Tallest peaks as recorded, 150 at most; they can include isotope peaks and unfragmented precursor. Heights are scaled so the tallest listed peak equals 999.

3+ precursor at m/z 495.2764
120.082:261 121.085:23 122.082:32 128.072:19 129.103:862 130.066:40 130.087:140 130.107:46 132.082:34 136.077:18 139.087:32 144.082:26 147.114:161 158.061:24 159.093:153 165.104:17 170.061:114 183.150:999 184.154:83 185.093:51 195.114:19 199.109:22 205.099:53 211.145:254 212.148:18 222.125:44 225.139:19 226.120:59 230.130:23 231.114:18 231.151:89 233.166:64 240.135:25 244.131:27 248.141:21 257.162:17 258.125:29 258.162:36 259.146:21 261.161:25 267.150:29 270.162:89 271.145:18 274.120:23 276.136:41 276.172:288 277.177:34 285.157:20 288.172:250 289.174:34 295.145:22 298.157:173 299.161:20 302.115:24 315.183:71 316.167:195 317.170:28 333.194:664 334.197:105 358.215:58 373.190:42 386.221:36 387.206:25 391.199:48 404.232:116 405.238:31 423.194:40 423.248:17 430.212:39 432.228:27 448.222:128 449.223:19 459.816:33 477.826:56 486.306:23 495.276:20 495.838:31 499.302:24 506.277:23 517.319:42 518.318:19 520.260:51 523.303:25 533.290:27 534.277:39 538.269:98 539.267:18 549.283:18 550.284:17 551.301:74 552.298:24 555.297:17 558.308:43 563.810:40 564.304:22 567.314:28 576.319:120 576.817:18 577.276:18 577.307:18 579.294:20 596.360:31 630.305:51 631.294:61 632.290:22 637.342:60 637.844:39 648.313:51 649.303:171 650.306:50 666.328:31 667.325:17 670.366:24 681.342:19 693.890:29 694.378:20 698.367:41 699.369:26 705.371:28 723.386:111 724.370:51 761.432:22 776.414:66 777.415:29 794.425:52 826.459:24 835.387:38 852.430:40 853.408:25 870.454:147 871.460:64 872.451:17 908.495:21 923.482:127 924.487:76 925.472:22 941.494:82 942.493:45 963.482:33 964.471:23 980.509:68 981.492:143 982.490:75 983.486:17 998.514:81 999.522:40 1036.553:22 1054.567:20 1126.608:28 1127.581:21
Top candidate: PIFKQFFKDWK
Match confidence: firm
Modified residues: none
Calculated mass: 1482.8024 Da
Share of listed intensity explained: 65%
Bonds covered: 10 of 10
Organism: Homo sapiens
Residues whose order the peaks leave open: none
Interpreted peaks: 147.114 is y1; 333.194 is y2; 448.222 is y3; 576.319 is y4; 723.386 is y5; 870.454 is y6; 998.514 is y7; 1126.608 is y8; 563.810 is y8^2+; 637.342 is y9^2+; 693.890 is y10^2+; 211.145 is b2; 358.215 is b3; 486.306 is b4; 761.432 is b6; 129.103 is y1-18; 130.087 is y1-17; 315.183 is y2-18; 316.167 is y2-17; 430.212 is y3-18; 558.308 is y4-18; 705.371 is y5-18; 980.509 is y7-18; 981.492 is y7-17; 555.297 is y8-17^2+; 596.360 is b5-18; 567.314 is b9-18^2+; 183.150 is a2; 495.276 is parent^3+; 233.166 is int IF-28; 244.131 is int KD; 248.141 is int QF-28; 257.162 is int KQ; 261.161 is int IF; 267.150 is int FF-28; 274.120 is int DW-28; 276.136 is int QF; 276.172 is int FK; 295.145 is int FF; 302.115 is int DW; 391.199 is int FKD; 404.232 is int FKQ; 517.319 is int IFKQ; 538.269 is int FFKD; 551.301 is int FKQF; 577.276 is int FKDW; 120.082 is Imm-F; 159.093 is Imm-W; 121.085 is Imm-F isotope; 130.107 is y1-18 isotope; 184.154 is a2 isotope; 212.148 is b2 isotope; 277.177 is int FK isotope; 317.170 is y2-17 isotope; 334.197 is y2 isotope; 405.238 is int FKQ isotope; 449.223 is y3 isotope; 518.318 is int IFKQ isotope; 539.267 is int FFKD isotope; 637.844 is y9^2+ isotope; 871.460 is y6 isotope; 982.490 is y7-17 isotope; 983.486 is y7-17 2nd isotope; 999.522 is y7 isotope

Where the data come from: The sample was prepared from Homo sapiens. The peptide ions were fragmented by HCD.